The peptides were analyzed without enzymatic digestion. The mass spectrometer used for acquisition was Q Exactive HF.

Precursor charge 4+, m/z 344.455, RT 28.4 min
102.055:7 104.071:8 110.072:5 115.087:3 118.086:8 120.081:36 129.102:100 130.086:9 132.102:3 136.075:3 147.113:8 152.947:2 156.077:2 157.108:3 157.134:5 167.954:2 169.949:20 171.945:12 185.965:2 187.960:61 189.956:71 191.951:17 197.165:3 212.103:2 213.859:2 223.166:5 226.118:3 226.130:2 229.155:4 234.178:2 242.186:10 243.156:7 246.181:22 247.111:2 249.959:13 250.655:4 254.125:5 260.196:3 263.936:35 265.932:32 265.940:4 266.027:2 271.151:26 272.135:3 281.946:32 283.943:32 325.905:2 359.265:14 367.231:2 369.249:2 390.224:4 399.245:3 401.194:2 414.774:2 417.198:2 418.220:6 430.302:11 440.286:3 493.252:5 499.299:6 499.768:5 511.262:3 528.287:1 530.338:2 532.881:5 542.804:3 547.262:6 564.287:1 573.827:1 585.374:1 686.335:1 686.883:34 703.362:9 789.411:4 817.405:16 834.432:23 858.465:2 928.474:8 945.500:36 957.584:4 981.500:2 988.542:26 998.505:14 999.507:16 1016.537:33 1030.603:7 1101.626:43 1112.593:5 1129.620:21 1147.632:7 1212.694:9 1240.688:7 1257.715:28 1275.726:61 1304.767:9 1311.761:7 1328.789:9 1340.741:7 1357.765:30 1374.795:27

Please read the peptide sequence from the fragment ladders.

The neutral mass is 1373.791 Da for the 4+ precursor at m/z 344.455.

y ladder from the C-terminus, baseline water + proton = 19.018:
y1 118.086: +99.068 = V
y2 246.181: +128.095 = K
y3 359.265: +113.084 = L/I
y4 430.302: +71.037 = A
y(n) 957.584: +527.282 = a gap that this step does not resolve
Mass difference, last y ion to MH+: 417.21 = a gap that this step does not resolve

b-ion ladder, read starting at the N-terminus, from a single proton (1.007):
b2 271.151: +270.144 = perhaps N + R (order unknown)
b3 418.220: +147.069 = F
b4 547.262: +129.042 = E
b5 703.362: +156.100 = R
b6 817.405: +114.043 = N
b7 945.500: +128.095 = K
b8 1016.537: +71.037 = A
b9 1129.620: +113.083 = L/I
b10 1257.715: +128.095 = K
From the final b ion to the whole peptide (MH+ minus water): 99.07 = V

That gives <270.144>FERNKALKV; these steps do not settle the rest. L is written for L/I.

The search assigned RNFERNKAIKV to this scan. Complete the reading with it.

- RN: calculated 270.144, observed 270.144
Peptide mass: 1373.789 Da (calculated).

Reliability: very strong, 99%
Matched peaks:
a9	1101.626
imm. F	120.081
b7	945.500
b8	1016.537
b10	1257.715
precursor	1374.795
a8	988.542
b2	271.151
y2	246.181
b9	1129.620
b6	817.405
b8-NH3	999.507
y3	359.265
y4	430.302
b5	703.362
b7-NH3	928.474
y1	118.086
imm. E	102.055
a2	243.156
b10-NH3	1240.688
b3	418.220
b4	547.262
b9-NH3	1112.593
b8-H2O++	499.768
b2-NH3	254.125
y2-NH3	229.155
y8	957.584
a3	390.224
a6	789.411
RNK internal	399.245
b3-NH3	401.194
y7++	414.774
ERNK internal	528.287
b5-NH3	686.335